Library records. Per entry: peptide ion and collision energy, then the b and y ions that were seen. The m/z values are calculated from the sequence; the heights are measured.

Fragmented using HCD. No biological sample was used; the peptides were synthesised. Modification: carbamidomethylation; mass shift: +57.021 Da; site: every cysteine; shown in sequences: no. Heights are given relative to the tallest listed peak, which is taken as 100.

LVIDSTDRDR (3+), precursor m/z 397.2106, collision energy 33
175.119 16 y1
213.160 10 b2
223.627 14 y3++
281.141 1 y4++
290.146 2 y2
331.664 1 y5++
375.180 57 y6++
432.694 21 y7++
446.247 2 y3
489.236 100 y8++
538.770 34 y9++
749.354 1 y6
864.381 1 y7

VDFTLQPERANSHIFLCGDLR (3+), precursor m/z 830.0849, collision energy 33
175.119 45 y1
215.103 21 b2
288.203 100 y2
362.171 11 b3
620.282 27 y5
733.366 47 y6
748.368 13 b13++
779.899 15 y13++
804.910 10 b14++
880.435 90 y7
892.947 98 y15++
956.976 38 y16++
993.519 45 y8
1013.518 26 y17++
1064.042 24 y18++
1137.576 53 y19++
1195.089 17 y20++
1358.670 24 b12
1402.690 12 y12

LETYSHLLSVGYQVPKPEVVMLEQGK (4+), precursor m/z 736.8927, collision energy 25
147.113 2 y1
204.134 4 y2
231.121 1 y4++
243.134 50 b2
287.663 2 y5++
332.193 6 y3
344.182 4 b3
353.184 6 y6++
366.172 3 b6++
402.718 5 y7++
422.714 5 b7++
452.251 3 y12+++
452.252 3 y8++
461.235 11 y4
479.256 4 b8++
522.772 4 b9++
527.961 1 y14+++
565.300 5 y10++
572.306 2 b10++
574.320 19 y5
582.315 3 y15+++
600.817 6 b11++
601.322 4 y16+++
629.347 3 y11++
634.345 2 y17+++
663.356 2 y18+++
677.874 37 y12++
681.358 1 b18+++
682.348 3 b12++
705.360 24 y6
714.381 1 b19+++
727.408 24 y13++
731.336 8 b6
746.378 6 b13++
747.404 2 b20+++
784.431 6 y21+++
791.437 20 y14++
795.912 4 b14++
804.428 7 y7
813.442 6 y22+++
844.420 7 b7
867.796 5 y23+++
872.969 13 y15++
901.479 100 y24+++
901.479 100 y16++
903.497 2 y8
933.486 2 b25+++
944.493 15 y25+++
951.014 7 y17++
957.504 8 b8
994.530 15 y18++
1021.533 3 b18++
1044.536 7 b9
1051.072 7 y19++
1071.068 6 b19++
1107.614 3 y20++
1120.602 4 b20++
1129.592 9 y10
1143.604 4 b10
1186.122 1 b21++
1200.626 8 b11
1354.740 6 y12
1363.689 2 b12
1491.748 1 b13
1590.816 3 b14

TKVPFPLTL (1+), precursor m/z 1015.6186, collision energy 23
230.150 1 b2
329.218 2 b3
426.271 1 b4
443.286 17 y4
573.340 21 b5
590.355 1 y5
670.392 1 b6
687.408 100 y6
783.476 9 b7
786.476 11 y7
884.524 12 b8

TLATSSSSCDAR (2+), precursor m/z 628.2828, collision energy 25
175.119 4 y1
215.139 95 b2
246.156 11 y2
286.176 39 b3
387.224 17 b4
435.175 5 y8++
474.256 5 b5
485.698 5 y9++
521.214 26 y4
521.217 26 y10++
608.246 15 y5
695.278 30 y6
782.310 40 y7
869.342 60 y8
970.389 72 y9
1041.427 100 y10

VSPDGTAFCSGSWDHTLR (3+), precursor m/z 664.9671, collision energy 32
175.119 21 y1
187.108 45 b2
263.658 19 y4++
288.203 15 y2
389.251 32 y3
414.212 16 y6++
457.728 14 y7++
486.238 15 y8++
526.310 64 y4
529.754 21 y9++
609.770 74 y10++
641.337 48 y5
683.304 94 y11++
718.822 64 y12++
769.346 30 y13++
797.857 95 y14++
827.416 44 y6
855.370 100 y15++
903.897 83 y16++
914.448 29 y7
947.413 5 y17++
971.469 57 y8
1058.501 90 y9
1218.532 70 y10
1365.600 34 y11
1436.638 8 y12

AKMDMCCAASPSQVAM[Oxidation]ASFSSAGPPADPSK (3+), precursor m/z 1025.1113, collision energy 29
147.113 8 y1
200.139 11 b2
234.145 12 y2
331.198 100 y3
446.225 30 y4
517.262 9 y5
577.247 10 b5
612.237 4 b11++
614.314 18 y6
711.367 98 y7
719.783 9 b13++
733.335 5 y15++
737.278 6 b6
768.389 98 y8
804.836 11 b15++
839.426 43 y9
878.353 10 b16++
897.309 12 b7
913.872 7 b17++
926.458 45 y10
968.346 19 b8
974.459 13 y20++
1013.490 87 y11
1017.975 7 y21++
1039.383 39 b9
1126.415 61 b10
1160.558 36 y12
1247.590 52 y13
1318.627 34 y14
1438.558 10 b13
1465.663 17 y15
1536.700 15 y16
1608.664 11 b15

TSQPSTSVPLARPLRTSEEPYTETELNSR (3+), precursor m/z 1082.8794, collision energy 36
175.119 47 y1
189.087 20 b2
262.151 16 y2
317.146 14 b3
376.194 8 y3
489.278 49 y4
618.321 11 y5
719.368 41 y6
796.449 6 b15++
848.411 7 y7
949.458 17 y8
955.010 15 b18++
1011.492 17 y17++
1019.532 18 b19++
1069.552 6 b11
1112.522 8 y9
1200.114 24 b22++
1209.575 100 y10
1225.654 5 b12
1230.130 13 y21++
1279.664 6 y22++
1315.159 24 b24++
1338.617 14 y11
1379.680 15 b25++
1436.222 26 b26++
1465.746 13 y26++
1655.740 10 y14

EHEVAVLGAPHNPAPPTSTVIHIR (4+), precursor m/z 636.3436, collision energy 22
175.119 6 y1
213.135 3 y3++
267.109 38 b2
269.677 10 y4++
288.203 6 y2
319.211 8 y5++
369.735 10 y6++
389.708 2 b7++
396.151 19 b3
413.251 13 y7++
418.219 3 b8++
425.262 20 y3
453.738 2 b9++
474.909 8 b14+++
495.220 10 b4
507.260 5 b15+++
512.301 3 y9++
538.346 62 y4
539.611 2 b16+++
546.302 15 y15+++
560.827 100 y10++
566.257 6 b5
569.981 7 y16+++
570.793 8 b11++
573.293 6 b17+++
588.988 13 y17+++
626.683 15 y18+++
644.872 22 y12++
659.706 14 y19+++
665.325 10 b6
669.009 3 b20+++
683.385 17 y20+++
701.894 6 y13++
711.860 84 b14++
716.408 12 y21+++
738.462 9 y6
752.390 7 b22+++
759.422 20 y22+++
778.409 6 b7
790.085 3 b23+++
818.950 3 y15++
825.494 13 y7
835.431 4 b8
854.468 4 y16++
859.436 7 b17++
882.979 8 y17++
906.468 7 b9
926.542 5 y8
939.521 3 y18++
953.476 4 b19++
1003.010 3 b20++
1003.521 2 b10
1023.595 11 y9
1024.574 7 y20++
1120.647 8 y10

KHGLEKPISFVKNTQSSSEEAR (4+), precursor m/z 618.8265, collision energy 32
175.119 63 y1
246.156 34 y2
266.161 35 b2
347.206 11 b6++
375.199 23 y3
395.732 10 b7++
447.202 12 y8++
452.274 34 b8++
504.241 22 y4
527.303 8 b14+++
565.309 36 b5
591.273 61 y5
593.967 12 y16+++
678.305 51 y6
693.404 29 b6
736.382 40 y20+++
741.863 20 y13++
765.337 100 y7
782.068 38 y21+++
785.379 86 y14++
841.921 26 y15++
890.447 66 y16++
893.396 22 y8
994.444 19 y9
1108.487 30 y10

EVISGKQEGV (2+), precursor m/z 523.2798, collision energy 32
118.086 9 y1
175.108 13 y2
229.118 45 b2
342.202 3 b3
352.682 3 y7++
409.224 6 y8++
432.209 9 y4
560.304 8 y5
617.325 40 y6
704.357 100 y7
817.441 46 y8
871.452 2 b8
916.510 2 y9